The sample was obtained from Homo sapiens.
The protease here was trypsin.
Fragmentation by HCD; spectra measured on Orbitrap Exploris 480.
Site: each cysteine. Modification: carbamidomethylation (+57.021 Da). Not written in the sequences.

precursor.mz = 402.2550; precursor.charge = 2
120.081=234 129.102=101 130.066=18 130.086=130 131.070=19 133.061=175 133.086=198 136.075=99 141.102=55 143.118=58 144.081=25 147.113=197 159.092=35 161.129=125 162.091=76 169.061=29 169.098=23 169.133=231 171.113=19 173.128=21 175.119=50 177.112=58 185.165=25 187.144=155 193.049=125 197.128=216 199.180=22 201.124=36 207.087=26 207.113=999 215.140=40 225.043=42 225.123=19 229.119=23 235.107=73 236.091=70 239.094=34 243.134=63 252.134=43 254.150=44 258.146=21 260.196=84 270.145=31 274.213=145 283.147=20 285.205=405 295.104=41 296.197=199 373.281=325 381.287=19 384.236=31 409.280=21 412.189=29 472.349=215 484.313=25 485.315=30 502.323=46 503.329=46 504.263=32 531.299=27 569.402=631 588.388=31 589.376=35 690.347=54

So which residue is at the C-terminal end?
K, that is, lysine.

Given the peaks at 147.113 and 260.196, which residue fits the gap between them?
For a gap of 113.083, the match is leucine or isoleucine (L/I), with residue mass 113.084.

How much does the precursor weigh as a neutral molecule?
M = (m/z − 1.00728) × 2 = 802.495 Da.

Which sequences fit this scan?
FSPVIIK, probability 98%

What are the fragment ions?
207.113	a2
569.402	y5
285.205	y5++
373.281	y3
120.081	immonium F
169.133	int PV-CO
197.128	int PV
472.349	y4
147.113	y1
130.086	y1-NH3
129.102	y1-H2O
260.196	y2
235.107	b2

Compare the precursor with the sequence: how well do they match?
Error in ppm: +0.2 (calculated m/z 402.2549).

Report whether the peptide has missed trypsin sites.
Zero.